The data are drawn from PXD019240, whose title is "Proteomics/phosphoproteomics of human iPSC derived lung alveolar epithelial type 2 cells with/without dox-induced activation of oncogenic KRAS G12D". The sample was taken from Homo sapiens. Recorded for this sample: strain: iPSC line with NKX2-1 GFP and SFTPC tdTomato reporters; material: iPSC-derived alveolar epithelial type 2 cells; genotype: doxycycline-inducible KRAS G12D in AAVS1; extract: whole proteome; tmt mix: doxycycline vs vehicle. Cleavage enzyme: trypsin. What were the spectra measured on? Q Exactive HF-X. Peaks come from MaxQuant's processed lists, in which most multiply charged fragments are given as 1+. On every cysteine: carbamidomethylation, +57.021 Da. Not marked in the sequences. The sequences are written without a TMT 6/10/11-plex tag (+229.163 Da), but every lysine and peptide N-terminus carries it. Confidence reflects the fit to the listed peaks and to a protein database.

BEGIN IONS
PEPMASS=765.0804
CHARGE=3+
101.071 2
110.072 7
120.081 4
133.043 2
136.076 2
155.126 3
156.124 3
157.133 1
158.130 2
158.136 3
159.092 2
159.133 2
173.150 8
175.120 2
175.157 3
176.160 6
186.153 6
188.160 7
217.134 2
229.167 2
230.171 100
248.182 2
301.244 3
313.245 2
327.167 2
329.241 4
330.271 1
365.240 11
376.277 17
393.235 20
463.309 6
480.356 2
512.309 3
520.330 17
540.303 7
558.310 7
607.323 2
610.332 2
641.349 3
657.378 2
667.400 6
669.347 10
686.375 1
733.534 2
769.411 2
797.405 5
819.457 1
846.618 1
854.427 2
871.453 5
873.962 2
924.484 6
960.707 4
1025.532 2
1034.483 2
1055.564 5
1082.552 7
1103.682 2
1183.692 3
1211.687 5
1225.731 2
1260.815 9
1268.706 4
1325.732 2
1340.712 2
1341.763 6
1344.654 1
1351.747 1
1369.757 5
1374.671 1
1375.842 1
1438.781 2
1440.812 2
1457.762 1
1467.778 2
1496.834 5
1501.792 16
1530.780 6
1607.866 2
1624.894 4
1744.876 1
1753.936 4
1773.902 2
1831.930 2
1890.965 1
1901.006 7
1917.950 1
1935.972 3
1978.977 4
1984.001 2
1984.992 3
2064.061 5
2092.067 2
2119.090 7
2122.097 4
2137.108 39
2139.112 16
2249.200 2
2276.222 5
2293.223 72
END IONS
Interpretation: YFEQGKGTCPFGSK [almost certain, 99%]
Calculated mass: 2292.2181 Da
Precursor error: +0.5 ppm
Share of listed intensity explained: 58%
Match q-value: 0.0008
From protein: E3 ubiquitin-protein ligase makorin-2 (MKRN2, Q9H000)
Protein's organism: Homo sapiens
Ions assigned:
101.07 imm. Q
120.08 imm. F
133.04 imm. C(cam)
136.08 imm. Y
230.17 whole tag
365.24 a1
376.28 y1
393.24 b1
463.31 y2
512.31 a2
520.33 y3
540.30 b2
641.35 a3
667.40 y4
669.35 b3
769.41 a4
797.41 b4
854.43 b5
924.48 y6
1025.53 y7
1082.55 y8
1183.69 a6
1211.69 b6
1268.71 b7
1341.76 a8
1351.75 b8-H2O
1369.76 b8
1496.83 y10
1607.87 y11-NH3
1624.89 y11
1753.94 y12
1773.90 b11
1901.01 y13
1917.95 b13
2293.22 p